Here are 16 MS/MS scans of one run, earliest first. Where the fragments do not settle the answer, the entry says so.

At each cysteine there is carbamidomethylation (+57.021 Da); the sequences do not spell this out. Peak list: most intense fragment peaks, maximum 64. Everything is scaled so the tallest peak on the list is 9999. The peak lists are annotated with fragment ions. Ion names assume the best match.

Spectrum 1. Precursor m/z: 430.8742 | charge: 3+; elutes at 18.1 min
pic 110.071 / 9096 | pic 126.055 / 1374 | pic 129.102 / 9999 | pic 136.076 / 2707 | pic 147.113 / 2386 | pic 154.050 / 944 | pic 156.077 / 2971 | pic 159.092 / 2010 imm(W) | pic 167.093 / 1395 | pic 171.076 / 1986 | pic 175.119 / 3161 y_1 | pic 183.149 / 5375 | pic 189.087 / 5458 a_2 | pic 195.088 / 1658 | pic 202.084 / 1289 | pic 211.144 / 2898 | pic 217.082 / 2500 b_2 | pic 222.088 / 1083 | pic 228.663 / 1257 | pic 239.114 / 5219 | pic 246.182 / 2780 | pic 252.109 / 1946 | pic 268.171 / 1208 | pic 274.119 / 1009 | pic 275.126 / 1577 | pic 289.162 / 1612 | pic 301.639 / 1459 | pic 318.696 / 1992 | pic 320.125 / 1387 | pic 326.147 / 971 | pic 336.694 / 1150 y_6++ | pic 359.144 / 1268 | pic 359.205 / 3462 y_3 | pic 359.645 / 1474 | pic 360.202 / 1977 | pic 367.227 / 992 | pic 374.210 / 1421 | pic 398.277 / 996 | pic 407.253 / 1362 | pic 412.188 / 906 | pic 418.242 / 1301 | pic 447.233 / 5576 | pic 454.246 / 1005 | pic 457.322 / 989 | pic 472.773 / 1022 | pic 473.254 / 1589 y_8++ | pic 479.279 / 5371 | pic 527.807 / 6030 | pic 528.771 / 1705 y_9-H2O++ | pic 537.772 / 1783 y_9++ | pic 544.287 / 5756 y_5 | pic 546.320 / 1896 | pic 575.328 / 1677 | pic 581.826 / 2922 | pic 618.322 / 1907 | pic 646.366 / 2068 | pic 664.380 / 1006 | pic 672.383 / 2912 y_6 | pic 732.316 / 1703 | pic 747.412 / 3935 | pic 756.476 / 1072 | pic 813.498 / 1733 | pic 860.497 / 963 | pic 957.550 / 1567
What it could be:
1) SEESWKGQPSR, 0.99
Modifications: none; Calculated mass: 1289.6000 Da; Precursor mass error: +0.6 ppm; Intensity explained: 21%

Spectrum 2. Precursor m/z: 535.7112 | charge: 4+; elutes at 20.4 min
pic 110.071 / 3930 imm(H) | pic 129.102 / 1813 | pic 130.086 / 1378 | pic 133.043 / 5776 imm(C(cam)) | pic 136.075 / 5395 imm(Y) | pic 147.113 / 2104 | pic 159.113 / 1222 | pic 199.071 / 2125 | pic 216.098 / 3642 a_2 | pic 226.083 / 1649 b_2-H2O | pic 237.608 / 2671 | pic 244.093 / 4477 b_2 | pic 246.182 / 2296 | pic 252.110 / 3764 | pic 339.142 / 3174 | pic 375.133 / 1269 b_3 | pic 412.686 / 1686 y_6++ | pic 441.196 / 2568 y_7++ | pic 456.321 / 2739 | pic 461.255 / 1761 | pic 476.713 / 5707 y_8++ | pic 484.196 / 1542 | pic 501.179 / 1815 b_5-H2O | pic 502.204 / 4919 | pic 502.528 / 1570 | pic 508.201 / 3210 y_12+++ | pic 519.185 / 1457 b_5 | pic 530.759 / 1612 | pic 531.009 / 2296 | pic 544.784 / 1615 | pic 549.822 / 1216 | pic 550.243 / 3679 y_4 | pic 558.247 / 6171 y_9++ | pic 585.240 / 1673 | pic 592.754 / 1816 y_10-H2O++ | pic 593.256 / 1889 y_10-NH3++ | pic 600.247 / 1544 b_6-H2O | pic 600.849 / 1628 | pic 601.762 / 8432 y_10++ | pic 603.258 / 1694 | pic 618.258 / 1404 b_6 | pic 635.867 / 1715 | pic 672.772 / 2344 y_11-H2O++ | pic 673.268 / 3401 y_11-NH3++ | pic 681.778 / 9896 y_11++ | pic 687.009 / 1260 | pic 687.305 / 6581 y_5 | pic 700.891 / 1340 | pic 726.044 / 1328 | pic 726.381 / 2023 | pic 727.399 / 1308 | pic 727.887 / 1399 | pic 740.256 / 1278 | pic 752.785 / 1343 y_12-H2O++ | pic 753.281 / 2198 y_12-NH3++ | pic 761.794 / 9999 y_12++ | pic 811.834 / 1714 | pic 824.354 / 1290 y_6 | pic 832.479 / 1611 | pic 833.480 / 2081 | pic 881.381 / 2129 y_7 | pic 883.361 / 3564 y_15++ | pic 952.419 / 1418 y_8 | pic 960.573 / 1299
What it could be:
1) NEMGSVCCSYAGHHTNCR, 0.99
Modifications: only the fixed ones; Calculated mass: 2138.8139 Da; Precursor mass error: +0.8 ppm; Intensity explained: 64%

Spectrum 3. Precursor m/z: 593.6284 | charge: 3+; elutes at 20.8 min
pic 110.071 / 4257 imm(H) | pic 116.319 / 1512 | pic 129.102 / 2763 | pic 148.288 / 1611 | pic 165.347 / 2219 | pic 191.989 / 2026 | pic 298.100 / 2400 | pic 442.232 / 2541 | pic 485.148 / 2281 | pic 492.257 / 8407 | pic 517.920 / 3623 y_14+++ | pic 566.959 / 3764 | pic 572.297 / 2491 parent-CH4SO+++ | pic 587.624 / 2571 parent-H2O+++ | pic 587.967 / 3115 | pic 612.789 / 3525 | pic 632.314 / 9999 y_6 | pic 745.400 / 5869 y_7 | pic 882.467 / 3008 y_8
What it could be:
1) LNSHM(+15.99)NALHLGSQANR, 0.60
2) something else, 0.40

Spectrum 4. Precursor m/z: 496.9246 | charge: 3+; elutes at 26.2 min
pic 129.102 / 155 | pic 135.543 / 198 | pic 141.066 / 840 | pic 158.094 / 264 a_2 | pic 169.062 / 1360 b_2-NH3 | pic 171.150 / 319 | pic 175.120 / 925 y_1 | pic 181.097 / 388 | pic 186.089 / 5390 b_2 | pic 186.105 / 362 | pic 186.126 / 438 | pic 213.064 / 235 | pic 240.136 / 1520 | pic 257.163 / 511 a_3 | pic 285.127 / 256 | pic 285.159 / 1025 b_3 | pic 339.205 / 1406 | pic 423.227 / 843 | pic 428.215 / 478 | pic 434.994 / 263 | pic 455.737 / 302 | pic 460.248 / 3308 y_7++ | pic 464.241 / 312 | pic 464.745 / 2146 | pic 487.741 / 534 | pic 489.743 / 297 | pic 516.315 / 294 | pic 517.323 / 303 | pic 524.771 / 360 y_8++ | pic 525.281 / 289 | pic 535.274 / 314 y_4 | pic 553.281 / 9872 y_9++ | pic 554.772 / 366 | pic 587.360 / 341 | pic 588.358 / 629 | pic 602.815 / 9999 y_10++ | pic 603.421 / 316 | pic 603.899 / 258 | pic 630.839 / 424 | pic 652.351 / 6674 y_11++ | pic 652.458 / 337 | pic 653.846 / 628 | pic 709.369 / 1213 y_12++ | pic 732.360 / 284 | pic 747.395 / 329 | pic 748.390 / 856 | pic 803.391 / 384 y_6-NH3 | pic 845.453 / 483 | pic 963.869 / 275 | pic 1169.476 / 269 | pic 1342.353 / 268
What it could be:
1) ANVVGEVRETCVR, 0.99
Modifications: only the fixed ones; Calculated mass: 1487.7515 Da; Precursor mass error: +0.3 ppm; Intensity explained: 70%

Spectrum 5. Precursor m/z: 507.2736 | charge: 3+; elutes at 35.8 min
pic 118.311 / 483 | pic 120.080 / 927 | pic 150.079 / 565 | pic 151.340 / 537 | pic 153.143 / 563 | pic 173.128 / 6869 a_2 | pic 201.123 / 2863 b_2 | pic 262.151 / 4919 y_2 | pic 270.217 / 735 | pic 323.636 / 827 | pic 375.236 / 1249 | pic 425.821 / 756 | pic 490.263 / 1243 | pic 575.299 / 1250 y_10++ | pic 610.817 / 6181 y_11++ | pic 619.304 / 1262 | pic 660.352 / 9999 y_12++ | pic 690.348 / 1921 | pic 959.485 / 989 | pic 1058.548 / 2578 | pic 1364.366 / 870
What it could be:
1) SLVATRIDSISDSR, 0.90
Modifications: none; Calculated mass: 1518.8002 Da; Precursor mass error: -0.8 ppm; Intensity explained: 67%
Another precursor seems to contribute: HKWNDFAEDSLR (3+, m/z 506.58): y_3 375.24, y_4 490.26, y_5 619.30, y_6 690.35

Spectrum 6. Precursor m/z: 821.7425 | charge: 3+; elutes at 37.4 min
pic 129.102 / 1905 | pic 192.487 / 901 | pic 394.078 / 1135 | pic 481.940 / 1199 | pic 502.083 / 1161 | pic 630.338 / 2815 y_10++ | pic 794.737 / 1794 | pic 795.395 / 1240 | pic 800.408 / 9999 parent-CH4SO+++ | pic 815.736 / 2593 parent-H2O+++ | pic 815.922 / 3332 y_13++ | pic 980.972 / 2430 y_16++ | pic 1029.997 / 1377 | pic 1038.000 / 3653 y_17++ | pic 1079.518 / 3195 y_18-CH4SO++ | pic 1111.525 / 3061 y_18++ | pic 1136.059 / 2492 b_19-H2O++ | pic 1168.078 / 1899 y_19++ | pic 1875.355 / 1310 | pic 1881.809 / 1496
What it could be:
1) KLM(+15.99)NTNDLEESRQLTEEIQR, 0.90
Modifications: oxidation on M3; Calculated mass: 2462.2071 Da; Precursor mass error: -0.6 ppm; Intensity explained: 72%

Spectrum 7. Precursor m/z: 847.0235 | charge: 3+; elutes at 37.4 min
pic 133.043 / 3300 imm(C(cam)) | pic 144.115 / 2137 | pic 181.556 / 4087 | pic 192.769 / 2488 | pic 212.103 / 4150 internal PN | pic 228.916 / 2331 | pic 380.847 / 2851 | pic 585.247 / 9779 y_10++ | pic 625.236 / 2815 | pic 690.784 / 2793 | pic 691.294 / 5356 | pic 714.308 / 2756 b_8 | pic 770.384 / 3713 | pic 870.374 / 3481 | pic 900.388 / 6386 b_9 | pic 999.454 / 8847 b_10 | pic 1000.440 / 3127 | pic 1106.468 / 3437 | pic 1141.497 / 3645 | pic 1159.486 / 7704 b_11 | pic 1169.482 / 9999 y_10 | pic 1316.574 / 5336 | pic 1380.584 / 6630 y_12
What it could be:
1) GGDPKSGDWVCPNPSCGNM(+15.99)NFAR, 0.60
2) something else, 0.40

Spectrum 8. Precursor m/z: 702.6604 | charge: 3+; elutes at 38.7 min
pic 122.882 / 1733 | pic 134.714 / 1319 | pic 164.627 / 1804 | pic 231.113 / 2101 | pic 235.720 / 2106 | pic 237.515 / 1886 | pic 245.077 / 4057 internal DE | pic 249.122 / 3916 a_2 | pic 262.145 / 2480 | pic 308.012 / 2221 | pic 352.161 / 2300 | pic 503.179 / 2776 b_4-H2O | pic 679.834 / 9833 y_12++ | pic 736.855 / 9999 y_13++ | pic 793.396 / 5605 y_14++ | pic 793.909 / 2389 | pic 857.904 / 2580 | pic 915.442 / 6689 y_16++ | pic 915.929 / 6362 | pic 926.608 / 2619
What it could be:
1) EFDELNPSAQRDACLNAR, 0.90
Modifications: only the fixed ones; Calculated mass: 2104.9596 Da; Precursor mass error: -0.1 ppm; Intensity explained: 57%

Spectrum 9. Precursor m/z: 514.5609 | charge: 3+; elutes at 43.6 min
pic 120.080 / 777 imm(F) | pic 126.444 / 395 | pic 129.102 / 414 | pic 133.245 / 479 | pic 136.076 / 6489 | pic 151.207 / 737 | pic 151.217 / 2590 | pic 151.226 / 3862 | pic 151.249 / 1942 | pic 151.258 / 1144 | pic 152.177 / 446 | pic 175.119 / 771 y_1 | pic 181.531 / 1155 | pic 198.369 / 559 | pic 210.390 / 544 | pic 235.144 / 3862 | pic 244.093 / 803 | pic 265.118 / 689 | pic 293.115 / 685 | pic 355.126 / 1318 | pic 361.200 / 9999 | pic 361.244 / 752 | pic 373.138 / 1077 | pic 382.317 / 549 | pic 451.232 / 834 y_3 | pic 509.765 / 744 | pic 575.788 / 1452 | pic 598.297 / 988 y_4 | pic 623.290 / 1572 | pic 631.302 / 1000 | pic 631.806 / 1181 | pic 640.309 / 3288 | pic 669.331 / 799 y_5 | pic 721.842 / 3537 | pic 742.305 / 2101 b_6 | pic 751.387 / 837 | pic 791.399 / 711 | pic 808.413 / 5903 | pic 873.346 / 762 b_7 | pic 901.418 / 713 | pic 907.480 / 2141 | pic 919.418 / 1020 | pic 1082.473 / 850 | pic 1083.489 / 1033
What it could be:
1) RPEEDDMAFFER, 0.90
Modifications: none; Calculated mass: 1540.6616 Da; Precursor mass error: -0.5 ppm; Intensity explained: 10%

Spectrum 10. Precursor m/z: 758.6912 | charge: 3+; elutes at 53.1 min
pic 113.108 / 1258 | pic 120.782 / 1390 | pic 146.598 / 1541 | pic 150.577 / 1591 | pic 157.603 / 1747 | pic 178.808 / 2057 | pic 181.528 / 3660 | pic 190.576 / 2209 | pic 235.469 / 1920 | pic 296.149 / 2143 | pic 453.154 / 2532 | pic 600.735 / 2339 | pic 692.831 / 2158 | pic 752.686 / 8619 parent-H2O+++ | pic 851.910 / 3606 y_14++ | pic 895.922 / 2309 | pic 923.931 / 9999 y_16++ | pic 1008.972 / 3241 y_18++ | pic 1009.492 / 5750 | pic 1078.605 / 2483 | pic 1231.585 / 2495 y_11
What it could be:
1) QEGLGSWERPGYGIDAYGYR, 0.60
2) something else, 0.40

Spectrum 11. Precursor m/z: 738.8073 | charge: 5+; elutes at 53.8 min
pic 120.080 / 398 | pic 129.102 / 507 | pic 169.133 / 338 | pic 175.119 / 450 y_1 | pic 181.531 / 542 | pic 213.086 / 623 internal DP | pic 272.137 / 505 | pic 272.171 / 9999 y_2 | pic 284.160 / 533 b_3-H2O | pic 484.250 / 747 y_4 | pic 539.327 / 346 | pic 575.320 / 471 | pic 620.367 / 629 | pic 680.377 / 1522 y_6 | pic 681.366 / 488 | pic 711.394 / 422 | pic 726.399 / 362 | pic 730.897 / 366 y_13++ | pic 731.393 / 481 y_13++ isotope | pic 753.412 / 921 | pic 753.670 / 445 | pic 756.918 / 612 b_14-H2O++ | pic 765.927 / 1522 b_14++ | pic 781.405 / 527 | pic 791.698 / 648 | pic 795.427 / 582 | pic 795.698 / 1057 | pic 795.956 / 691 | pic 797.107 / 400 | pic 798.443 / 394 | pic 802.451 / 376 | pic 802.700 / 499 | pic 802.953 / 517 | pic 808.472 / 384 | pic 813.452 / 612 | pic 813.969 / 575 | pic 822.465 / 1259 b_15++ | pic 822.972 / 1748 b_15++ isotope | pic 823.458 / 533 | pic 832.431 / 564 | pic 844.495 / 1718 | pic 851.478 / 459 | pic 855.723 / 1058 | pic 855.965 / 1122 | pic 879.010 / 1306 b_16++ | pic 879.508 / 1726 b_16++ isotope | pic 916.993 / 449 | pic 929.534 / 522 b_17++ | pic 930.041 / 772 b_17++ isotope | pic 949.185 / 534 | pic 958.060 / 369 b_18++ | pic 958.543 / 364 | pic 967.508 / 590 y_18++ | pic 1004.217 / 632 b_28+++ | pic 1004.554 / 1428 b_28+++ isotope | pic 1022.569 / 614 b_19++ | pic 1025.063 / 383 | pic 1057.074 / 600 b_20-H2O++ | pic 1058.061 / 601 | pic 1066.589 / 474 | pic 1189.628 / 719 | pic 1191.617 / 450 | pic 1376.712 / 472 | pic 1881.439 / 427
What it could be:
1) LTSIKSTTLRVDQSILTGESVSVIKHTDPVPDPR, 0.90
Modifications: none; Calculated mass: 3689.0000 Da; Precursor mass error: +0.0 ppm; Intensity explained: 54%

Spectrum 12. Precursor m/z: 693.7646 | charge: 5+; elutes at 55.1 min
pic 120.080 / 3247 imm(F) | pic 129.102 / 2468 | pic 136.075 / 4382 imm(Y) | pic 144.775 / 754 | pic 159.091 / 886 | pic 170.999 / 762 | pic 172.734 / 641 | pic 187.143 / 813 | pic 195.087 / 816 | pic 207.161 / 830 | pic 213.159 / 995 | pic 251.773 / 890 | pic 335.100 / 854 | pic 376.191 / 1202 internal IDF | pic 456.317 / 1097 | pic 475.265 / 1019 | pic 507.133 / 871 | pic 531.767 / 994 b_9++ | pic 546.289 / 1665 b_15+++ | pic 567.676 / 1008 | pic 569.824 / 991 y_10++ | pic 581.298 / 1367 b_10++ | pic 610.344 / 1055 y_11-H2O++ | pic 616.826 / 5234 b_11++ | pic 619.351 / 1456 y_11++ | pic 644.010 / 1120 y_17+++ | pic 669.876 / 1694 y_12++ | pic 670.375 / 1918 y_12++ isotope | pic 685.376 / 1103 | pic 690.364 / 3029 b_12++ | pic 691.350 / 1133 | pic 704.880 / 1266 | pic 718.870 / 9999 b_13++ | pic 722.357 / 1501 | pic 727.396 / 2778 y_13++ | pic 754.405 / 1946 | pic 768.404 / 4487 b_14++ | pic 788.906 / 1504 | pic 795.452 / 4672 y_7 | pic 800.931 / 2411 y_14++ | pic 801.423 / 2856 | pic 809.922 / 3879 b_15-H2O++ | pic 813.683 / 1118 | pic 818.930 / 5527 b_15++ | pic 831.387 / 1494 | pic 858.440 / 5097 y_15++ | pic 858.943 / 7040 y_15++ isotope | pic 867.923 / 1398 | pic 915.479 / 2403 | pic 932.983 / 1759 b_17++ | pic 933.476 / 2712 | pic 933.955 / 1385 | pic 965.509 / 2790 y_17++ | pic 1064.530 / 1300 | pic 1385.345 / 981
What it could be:
1) RYARTDEIGVAFGVTIDFDTVNKTPHTATLR, 0.90
Modifications: none; Calculated mass: 3463.7848 Da; Precursor mass error: +0.5 ppm; Intensity explained: 67%

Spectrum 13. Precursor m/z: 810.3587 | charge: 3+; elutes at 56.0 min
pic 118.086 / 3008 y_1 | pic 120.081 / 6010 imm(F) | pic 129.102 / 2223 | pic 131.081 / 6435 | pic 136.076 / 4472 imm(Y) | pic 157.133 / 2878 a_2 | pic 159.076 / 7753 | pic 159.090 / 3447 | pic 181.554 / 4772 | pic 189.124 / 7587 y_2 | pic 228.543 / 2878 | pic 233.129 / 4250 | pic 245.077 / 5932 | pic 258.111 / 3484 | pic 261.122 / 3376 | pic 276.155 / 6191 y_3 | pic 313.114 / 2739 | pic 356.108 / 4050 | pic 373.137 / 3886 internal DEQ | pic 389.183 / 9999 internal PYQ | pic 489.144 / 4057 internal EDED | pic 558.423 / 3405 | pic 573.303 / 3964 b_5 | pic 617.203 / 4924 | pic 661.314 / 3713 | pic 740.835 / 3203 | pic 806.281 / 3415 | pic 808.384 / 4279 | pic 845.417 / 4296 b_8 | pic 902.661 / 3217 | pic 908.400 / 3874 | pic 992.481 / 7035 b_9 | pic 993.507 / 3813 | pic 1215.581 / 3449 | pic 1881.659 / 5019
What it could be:
1) LAPYQSQGFSTEEDEDEQVSAV, 0.90
Modifications: none; Calculated mass: 2428.0554 Da; Precursor mass error: -0.5 ppm; Intensity explained: 40%

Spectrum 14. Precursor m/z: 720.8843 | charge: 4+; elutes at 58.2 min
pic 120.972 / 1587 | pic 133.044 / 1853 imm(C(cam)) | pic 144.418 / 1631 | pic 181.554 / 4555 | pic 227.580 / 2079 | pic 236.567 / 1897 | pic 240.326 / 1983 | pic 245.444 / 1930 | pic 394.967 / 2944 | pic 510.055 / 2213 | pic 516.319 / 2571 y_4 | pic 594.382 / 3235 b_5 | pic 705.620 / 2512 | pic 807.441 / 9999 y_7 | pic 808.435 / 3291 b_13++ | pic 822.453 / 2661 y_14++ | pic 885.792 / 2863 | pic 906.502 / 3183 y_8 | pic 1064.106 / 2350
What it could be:
1) RPLNLCPICLHKLQCAVGFSIVER, 0.90
Modifications: only the fixed ones; Calculated mass: 2879.5085 Da; Precursor mass error: -0.1 ppm; Intensity explained: 48%

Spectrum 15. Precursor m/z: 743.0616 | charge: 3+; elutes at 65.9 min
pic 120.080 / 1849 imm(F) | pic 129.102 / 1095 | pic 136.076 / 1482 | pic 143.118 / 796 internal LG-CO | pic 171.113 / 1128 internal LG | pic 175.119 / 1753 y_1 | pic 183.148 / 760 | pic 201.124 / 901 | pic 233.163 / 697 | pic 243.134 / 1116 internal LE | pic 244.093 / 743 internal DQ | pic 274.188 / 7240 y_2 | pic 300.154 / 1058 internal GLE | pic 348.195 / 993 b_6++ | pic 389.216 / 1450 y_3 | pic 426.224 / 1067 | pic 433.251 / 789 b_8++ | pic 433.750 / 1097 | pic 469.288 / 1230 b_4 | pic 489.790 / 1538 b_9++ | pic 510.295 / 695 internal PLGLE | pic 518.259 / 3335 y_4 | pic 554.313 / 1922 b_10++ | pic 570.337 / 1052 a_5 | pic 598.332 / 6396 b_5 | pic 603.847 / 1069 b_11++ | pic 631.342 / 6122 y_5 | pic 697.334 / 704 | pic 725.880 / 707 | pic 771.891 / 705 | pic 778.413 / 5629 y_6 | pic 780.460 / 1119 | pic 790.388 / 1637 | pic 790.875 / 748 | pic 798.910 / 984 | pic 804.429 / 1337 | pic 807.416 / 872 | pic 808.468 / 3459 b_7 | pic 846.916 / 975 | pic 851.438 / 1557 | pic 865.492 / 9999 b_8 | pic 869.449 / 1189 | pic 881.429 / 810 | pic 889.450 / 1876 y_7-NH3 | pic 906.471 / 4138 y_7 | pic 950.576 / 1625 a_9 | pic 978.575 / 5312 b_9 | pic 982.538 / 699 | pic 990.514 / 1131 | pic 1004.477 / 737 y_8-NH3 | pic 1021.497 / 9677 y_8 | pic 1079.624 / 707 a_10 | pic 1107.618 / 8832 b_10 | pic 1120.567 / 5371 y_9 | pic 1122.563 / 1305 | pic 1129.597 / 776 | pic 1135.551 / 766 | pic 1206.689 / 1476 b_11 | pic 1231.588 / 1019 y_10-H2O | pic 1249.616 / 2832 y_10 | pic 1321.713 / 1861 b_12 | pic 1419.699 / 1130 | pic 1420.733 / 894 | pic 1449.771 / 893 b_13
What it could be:
1) RLAQEPLGLEVDQFLEDVR, 0.99
Modifications: none; Calculated mass: 2226.1644 Da; Precursor mass error: -0.7 ppm; Intensity explained: 80%

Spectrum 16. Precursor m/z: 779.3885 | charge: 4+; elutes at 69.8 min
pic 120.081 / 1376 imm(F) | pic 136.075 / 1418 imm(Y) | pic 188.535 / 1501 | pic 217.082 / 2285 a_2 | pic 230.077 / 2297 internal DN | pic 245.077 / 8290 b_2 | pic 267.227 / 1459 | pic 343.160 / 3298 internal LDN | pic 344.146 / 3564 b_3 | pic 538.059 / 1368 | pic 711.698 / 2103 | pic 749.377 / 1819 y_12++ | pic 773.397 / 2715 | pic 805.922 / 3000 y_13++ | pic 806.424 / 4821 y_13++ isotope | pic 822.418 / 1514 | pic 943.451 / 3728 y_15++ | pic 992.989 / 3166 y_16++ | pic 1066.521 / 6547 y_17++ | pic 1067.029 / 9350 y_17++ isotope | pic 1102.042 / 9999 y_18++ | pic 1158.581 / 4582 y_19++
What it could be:
1) DEVLDNLLAFVCDIRPEIHENYRING, 0.90
Modifications: only the fixed ones; Calculated mass: 3113.5240 Da; Precursor mass error: +0.3 ppm; Intensity explained: 87%

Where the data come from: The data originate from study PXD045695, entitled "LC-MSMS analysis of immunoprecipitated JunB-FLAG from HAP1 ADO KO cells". The sample material stems from Homo sapiens. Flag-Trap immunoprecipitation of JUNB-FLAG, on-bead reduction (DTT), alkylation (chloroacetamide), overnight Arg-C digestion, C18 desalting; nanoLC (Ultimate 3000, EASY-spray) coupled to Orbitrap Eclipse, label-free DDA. Recorded for this sample: strain: HAP1; material: cells; genotype: ADO knockout, transfected with JUNB-FLAG plasmid; health: chronic myelogenous leukemia derived cell line; treatment: non-targeting control siRNA; dose: 25 nM siRNA; medium: IMDM; extract: JUNB-FLAG immunoprecipitation (Flag-Trap), Arg-C digest. Instrument: Orbitrap Eclipse (fragmentation by HCD).